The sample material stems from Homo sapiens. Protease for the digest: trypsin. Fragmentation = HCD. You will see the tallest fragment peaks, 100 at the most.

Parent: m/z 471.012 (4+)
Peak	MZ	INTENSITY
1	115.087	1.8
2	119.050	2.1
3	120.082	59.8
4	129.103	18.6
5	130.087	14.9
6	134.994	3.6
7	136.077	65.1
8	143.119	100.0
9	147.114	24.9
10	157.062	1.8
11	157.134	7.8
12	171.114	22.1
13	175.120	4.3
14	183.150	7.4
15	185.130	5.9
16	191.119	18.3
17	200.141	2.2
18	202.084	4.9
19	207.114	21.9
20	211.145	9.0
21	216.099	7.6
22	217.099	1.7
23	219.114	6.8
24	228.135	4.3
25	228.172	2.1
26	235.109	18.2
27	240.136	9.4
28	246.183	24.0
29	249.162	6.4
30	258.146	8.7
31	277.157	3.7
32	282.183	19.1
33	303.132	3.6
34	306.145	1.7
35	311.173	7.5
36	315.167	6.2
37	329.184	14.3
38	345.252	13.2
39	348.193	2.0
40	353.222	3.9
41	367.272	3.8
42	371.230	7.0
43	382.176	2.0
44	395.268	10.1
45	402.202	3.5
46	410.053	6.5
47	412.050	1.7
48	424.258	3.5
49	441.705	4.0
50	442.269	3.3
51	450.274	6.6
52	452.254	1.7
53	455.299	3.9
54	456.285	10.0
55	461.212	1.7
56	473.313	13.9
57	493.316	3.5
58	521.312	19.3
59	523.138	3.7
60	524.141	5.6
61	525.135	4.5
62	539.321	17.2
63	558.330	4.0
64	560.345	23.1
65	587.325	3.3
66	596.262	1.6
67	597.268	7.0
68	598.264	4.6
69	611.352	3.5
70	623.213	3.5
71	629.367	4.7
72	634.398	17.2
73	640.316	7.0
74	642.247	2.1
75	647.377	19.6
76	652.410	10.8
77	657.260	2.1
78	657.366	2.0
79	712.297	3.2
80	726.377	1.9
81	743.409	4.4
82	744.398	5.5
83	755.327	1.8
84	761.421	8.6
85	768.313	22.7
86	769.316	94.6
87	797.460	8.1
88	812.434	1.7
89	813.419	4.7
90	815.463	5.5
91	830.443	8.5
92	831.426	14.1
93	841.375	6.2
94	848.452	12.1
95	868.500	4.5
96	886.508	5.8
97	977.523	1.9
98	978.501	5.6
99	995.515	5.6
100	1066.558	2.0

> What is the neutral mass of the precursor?
Using (m/z − 1.00728) × 4, the mass is 1880.019 Da.

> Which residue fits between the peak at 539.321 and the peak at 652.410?
The spacing of 113.089 matches leucine or isoleucine (L/I), whose residue mass is 113.084.

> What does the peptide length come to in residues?
The peptide is 17 residues long.

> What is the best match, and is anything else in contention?
  EKPLALYAFSNSSQVVK (0.99)

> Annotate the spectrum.
Imm-F = 120.08; y1-H2O = 129.10; y1-NH3 = 130.09; Imm-Y = 136.08; y1 = 147.11; internal LA-CO = 157.13; internal PL-CO = 183.15; internal LA = 185.13; internal AF-CO = 191.12; internal QV-CO = 200.14; internal SN = 202.08; internal YA-CO = 207.11; internal PL = 211.15; internal SQ = 216.10; internal AF = 219.11; internal QV = 228.14; y2-H2O = 228.17; internal YA = 235.11; b2-H2O = 240.14; y2 = 246.18; internal LY-CO = 249.16; b2 = 258.15; internal LY = 277.16; internal PLA = 282.18; internal SSQ = 303.13; internal AFS = 306.15; internal SQV = 315.17; y3 = 345.25; internal ALY = 348.19; internal YAF = 382.18; internal PLAL = 395.27; internal SSQV = 402.20; b4-H2O = 450.27; y4-H2O = 455.30; y4-NH3 = 456.29; y4 = 473.31; b5-H2O = 521.31; b5 = 539.32; internal PLALY = 558.33; y5 = 560.35; y6-H2O = 629.37; b6-H2O = 634.40; y6 = 647.38; b6 = 652.41; y7-H2O = 743.41; y7-NH3 = 744.40; y7 = 761.42; b7-H2O = 797.46; b7 = 815.46; y8-H2O = 830.44; y8-NH3 = 831.43; y8 = 848.45; b8-H2O = 868.50; b8 = 886.51; y9-NH3 = 978.50; y9 = 995.52; y10 = 1066.56

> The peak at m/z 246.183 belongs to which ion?
The ion at m/z 246.183 is y2, corresponding to the last 2 residues (VK), charge 1+.

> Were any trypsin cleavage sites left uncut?
No missed cleavages.